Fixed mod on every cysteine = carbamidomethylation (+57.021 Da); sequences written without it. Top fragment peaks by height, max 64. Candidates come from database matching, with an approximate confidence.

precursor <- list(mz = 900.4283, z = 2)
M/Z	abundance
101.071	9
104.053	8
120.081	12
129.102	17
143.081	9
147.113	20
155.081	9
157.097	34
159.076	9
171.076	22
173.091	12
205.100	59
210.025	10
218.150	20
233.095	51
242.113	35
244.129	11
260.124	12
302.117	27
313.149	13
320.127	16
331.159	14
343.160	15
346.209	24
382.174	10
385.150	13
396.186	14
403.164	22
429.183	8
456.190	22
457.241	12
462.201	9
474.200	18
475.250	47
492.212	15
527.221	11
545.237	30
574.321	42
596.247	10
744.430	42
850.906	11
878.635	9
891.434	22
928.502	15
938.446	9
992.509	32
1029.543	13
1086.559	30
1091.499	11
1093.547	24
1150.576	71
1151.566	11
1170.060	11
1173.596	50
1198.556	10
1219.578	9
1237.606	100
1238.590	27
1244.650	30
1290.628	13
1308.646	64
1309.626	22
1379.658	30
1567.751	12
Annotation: 101.071 immonium Q, 104.053 immonium M, 129.102 y1-18, 143.081 internal AA, 147.113 y1, 155.081 internal TA-18, 159.076 internal AS, 173.091 internal TA, 205.100 a2, 218.150 y2, 233.095 b2, 242.113 internal STA-18, 244.129 internal TAA, 260.124 internal STA, 302.117 b3-18, 320.127 b3, 331.159 internal STAA, 346.209 y3, 403.164 b4-18, 457.241 y4-18, 474.200 b5-18, 475.250 y4, 492.212 b5, 545.237 b6-18, 574.321 y5, 744.430 y7, 928.502 y9-64, 992.509 y9, 1093.547 y10, 1150.576 y11, 1237.606 y12, 1244.650 y13-64, 1290.628 y13-18, 1308.646 y13, 1567.751 y16
Candidate peptides:
1. TMSTAASGTTM(ox)GLVEQAK: very high, 99%
Calculated monoisotopic mass: 1798.8441 Da
Explained intensity: 67%
Protein match: Calcium/calmodulin-dependent protein kinase type II subunit beta (CAMK2B, Q13554)
Species: Homo sapiens
Observed mass: 1798.842 Da
Cleavage: one end was not made by the enzyme

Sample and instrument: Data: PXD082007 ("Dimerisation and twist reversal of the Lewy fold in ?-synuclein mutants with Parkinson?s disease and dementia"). Species of origin: Homo sapiens. Sarkosyl-insoluble pellets dissolved in hexafluoroisopropanol, dried, reduced/alkylated in urea, digested with Lys-C then trypsin, desalted on C18/Poros R3 stage tips; label-free LC-MS/MS on Q Exactive Plus Orbitrap. Sample details: material: brain; extract: sarkosyl-insoluble fraction; method: label-free LC-MS/MS, Q Exactive Plus. Proteins were cut into peptides with trypsin. Ion dissociation was performed by HCD.